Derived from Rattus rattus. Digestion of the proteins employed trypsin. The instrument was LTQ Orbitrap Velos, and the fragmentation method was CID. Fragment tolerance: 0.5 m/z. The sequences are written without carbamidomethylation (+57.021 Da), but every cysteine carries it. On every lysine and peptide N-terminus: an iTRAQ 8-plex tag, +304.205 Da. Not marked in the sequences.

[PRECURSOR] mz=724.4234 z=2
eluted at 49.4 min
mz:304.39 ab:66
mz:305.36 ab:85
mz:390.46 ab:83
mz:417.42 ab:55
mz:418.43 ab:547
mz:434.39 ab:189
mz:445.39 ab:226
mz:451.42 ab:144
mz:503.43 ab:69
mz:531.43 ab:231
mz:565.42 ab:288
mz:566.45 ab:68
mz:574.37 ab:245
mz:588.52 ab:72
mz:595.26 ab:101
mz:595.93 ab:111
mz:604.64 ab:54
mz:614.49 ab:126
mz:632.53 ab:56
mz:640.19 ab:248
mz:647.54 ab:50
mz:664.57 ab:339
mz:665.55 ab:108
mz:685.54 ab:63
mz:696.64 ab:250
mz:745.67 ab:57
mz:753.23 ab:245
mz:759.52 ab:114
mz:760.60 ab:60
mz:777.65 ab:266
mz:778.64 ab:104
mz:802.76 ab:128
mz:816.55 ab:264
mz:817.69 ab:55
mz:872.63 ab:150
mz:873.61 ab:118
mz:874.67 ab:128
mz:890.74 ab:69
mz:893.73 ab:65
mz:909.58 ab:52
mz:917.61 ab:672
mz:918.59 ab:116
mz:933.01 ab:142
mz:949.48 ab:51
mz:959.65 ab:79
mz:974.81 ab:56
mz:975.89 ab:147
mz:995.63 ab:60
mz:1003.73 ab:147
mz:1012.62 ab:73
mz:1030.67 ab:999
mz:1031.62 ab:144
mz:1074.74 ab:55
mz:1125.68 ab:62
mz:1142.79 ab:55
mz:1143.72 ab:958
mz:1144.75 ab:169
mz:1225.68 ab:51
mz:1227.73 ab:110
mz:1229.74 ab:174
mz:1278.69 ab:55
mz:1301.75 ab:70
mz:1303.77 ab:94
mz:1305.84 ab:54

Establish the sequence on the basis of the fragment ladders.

Precursor m/z 724.4234 at 2+ works out to 1446.832 Da neutral mass.

y series, C-terminal end first, starting from the mass of water plus a proton (19.018):
y? 445.39: +426.37 = an unread stretch
y? 574.37: +128.98 = E
y? 816.55: +242.18 = possibly E + L/I, or N + Q
y? 917.61: +101.06 = T
y? 1030.67: +113.06 = L/I
The gap from the last y ion to the whole peptide (MH+) is 417.17, which corresponds to L/I with the terminal +304.21

b ladder from the N-terminus, baseline proton = 1.007:
b1 418.43: +417.42 = L/I with the terminal +304.21
b2 531.43: +113.00 = L/I
b3 632.53: +101.10 = T
b4 745.67: +113.14 = L/I
b5 874.67: +129.00 = E
b6 1003.73: +129.06 = E
b7 1074.74: +71.01 = A
From the last b ion to the whole peptide (MH+, less water): 355.09 = an unread stretch

Together the steps give LLTLEEA{355.09}, with each open stretch written as its mass. I and L are not distinguished.

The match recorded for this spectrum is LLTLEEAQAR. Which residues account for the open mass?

QAR weighs 355.197, for the gap of 355.09.
Calculated mass 1446.835 Da; observed 1446.832 Da.

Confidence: 0.99
Peak annotations:
| m/z | ion |
|---|---|
| 390.46 | a1 |
| 418.43 | b1 |
| 445.39 | y4 |
| 503.43 | a2 |
| 531.43 | b2 |
| 574.37 | y5 |
| 604.64 | a3 |
| 614.49 | b3-H2O |
| 632.53 | b3 |
| 685.54 | y6-H2O |
| 745.67 | b4 |
| 816.55 | y7 |
| 817.69 | y7 iso1 |
| 874.67 | b5 |
| 917.61 | y8 |
| 918.59 | y8 iso1 |
| 1003.73 | b6 |
| 1012.62 | y9-H2O |
| 1030.67 | y9 |
| 1031.62 | y9 iso1 |
| 1074.74 | b7 |